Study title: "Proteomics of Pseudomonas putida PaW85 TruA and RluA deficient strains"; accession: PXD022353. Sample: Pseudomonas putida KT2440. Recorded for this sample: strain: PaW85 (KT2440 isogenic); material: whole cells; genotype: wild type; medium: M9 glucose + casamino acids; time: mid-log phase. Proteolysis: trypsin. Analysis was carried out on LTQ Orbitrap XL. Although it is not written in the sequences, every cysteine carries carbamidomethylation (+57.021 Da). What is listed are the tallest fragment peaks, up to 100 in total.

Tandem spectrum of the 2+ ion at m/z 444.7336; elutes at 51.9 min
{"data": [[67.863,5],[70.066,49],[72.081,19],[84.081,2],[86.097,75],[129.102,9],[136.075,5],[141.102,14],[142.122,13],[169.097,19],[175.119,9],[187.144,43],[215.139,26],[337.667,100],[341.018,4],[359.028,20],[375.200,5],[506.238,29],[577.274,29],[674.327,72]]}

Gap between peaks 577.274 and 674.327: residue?
Peak-to-peak difference 97.053; matches proline (P), residue mass 97.053.

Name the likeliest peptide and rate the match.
{"ITPAMAER": 0.99}

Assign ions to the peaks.
y6 2+	337.667
imm(L/I)	86.097
y6	674.327
imm(P)	70.066
a2	187.144
y5	577.274
y4	506.238
b2	215.139
PA internal	169.097
PA-CO internal	141.102
y1	175.119
y3	375.200

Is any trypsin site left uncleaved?
No.

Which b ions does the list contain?
b2.